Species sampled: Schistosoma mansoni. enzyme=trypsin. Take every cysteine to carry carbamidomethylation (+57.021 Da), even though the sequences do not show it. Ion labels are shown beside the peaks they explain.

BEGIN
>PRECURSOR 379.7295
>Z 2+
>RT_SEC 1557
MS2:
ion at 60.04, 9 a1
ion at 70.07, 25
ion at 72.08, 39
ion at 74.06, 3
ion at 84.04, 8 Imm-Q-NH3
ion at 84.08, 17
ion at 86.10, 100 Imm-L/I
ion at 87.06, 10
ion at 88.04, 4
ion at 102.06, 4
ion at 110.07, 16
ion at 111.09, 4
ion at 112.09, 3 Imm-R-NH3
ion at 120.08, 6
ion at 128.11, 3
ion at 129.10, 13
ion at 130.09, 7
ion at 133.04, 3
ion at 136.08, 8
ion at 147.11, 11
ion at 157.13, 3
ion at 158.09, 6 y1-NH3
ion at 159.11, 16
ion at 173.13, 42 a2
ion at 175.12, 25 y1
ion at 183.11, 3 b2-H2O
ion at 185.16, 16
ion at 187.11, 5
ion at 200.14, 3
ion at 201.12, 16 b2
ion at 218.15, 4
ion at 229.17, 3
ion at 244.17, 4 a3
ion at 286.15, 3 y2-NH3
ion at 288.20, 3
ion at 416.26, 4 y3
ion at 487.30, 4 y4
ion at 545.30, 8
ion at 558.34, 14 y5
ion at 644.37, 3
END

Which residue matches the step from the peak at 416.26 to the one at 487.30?
A gap of 71.04 fits alanine (A), residue mass 71.04.

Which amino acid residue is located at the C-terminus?
Arginine, written R.

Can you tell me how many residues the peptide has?
Number of residues: 7.

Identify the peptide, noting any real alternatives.
1. SLAALQR (0.95)

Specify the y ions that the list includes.
y1, y3, y4 and y5.

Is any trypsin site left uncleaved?
Missed sites: 0.

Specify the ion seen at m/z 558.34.
Peak m/z 558.34 -> y5: the last 5 residues (AALQR), charge 1+.

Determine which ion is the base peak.
The m/z 86.10 peak is Imm-L/I, meaning the immonium ion of leucine or isoleucine.